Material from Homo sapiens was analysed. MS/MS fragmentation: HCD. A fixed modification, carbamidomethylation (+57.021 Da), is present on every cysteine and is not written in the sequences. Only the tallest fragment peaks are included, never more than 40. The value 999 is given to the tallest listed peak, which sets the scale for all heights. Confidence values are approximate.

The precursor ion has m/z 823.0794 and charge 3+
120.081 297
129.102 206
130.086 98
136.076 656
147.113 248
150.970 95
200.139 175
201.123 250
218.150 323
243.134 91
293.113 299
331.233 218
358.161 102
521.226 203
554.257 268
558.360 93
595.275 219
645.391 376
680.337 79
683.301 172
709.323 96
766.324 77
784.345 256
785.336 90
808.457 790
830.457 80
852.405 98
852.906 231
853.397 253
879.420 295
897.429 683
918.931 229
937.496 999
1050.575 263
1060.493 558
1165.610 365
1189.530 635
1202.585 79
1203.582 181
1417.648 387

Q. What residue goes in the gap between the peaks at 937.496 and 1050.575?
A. The difference is 113.079, which corresponds to leucine or isoleucine (L/I), residue mass 113.084.

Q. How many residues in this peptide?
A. 21 residues long.

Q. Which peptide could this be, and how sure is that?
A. TSDHIETLYELDIEYSQVLAK (almost certain)

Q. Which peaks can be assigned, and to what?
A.
y8: 937.496
y7: 808.457
b8: 897.429
Y immonium: 136.076
b10: 1189.530
b9: 1060.493
b12: 1417.648
y6: 645.391
y10: 1165.610
y2: 218.150
internal-YE: 293.113
b8-H2O: 879.420
b5: 554.257
y9: 1050.575
b7: 784.345
y2-NH3: 201.123
y1: 147.113
b10²⁺: 595.275
y3: 331.233
y1-H2O: 129.102
internal-YELD: 521.226
y2-H2O: 200.139
b6: 683.301
internal-ELD: 358.161
y1-NH3: 130.086
b12²⁺: 709.323
y5: 558.360
internal-IE: 243.134

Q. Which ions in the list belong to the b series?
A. b5, b6, b7, b8, b9, b10 and b12.

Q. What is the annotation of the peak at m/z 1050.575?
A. m/z 1050.575 = y9; the last 9 residues (IEYSQVLAK), charge 1+.